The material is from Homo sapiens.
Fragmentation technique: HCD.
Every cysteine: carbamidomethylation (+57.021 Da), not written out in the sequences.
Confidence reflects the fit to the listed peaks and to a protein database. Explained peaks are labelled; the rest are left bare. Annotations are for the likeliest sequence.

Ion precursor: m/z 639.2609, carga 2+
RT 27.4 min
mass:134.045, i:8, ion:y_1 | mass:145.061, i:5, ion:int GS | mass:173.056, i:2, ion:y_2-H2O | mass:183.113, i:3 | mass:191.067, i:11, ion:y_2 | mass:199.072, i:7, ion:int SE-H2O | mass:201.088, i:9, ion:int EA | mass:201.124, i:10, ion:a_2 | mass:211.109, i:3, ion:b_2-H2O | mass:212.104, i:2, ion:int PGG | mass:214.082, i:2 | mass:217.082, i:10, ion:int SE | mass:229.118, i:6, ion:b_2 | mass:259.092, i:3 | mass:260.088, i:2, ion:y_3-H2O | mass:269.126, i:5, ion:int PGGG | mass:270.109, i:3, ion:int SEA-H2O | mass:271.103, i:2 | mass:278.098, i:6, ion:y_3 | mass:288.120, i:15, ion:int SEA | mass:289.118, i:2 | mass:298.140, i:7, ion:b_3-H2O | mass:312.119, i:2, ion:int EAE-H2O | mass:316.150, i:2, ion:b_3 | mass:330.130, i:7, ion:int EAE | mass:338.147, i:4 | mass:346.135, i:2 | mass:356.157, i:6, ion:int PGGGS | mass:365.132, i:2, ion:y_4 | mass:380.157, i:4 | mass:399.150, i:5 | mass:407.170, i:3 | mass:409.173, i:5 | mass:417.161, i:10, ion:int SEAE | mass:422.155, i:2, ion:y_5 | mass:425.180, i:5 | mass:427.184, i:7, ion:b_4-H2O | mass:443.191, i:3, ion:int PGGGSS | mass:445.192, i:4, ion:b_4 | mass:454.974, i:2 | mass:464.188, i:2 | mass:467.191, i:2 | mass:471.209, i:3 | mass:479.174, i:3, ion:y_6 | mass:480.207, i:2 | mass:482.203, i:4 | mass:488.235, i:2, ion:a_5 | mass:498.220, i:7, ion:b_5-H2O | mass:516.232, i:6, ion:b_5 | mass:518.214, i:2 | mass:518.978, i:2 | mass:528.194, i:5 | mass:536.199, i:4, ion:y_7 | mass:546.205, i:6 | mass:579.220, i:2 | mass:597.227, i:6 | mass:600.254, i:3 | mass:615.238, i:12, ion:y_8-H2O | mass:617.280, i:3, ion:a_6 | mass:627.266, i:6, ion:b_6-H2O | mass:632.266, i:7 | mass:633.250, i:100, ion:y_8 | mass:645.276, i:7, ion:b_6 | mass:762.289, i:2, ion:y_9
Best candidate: EVSEAEPGGGSSGD (confident, 99%)
Calculated mass: 1276.5055 Da
Error: +1.4 ppm
Intensity explained: 78%
Bonds covered: 12 of 13
Precursor neutral mass: 1276.507 Da